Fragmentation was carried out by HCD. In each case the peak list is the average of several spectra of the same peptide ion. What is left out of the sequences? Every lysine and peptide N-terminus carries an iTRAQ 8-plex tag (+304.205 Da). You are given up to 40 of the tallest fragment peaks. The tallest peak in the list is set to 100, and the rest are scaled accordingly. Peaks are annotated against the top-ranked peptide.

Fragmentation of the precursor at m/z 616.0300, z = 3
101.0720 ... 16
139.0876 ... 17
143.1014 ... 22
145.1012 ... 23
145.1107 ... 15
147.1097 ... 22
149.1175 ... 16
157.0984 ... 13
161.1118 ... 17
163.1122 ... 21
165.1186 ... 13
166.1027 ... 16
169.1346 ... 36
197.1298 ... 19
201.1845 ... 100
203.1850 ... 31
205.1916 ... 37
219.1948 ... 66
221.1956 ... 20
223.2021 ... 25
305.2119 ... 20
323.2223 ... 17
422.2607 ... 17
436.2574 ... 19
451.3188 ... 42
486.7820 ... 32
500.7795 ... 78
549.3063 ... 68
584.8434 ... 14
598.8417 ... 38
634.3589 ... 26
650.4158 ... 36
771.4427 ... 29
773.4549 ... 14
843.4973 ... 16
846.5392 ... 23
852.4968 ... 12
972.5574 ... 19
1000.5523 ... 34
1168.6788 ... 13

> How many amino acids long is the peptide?
Residues: 12.

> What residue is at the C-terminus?
Lysine (K).

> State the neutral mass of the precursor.
1845.068 Da, from (m/z − 1.00728) × 3.

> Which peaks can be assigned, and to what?
101.0720 [Imm-Q], 305.2119 [whole tag], 436.2574 [b6++], 451.3188 [y1], 500.7795 [b7++], 549.3063 [b8++], 598.8417 [b9++], 634.3589 [b10++], 650.4158 [y3], 846.5392 [y5], 972.5574 [a7], 1000.5523 [b7]

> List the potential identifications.
GRPGQAEPVAQK
Conf.: almost certain
Lower-ranked matches: -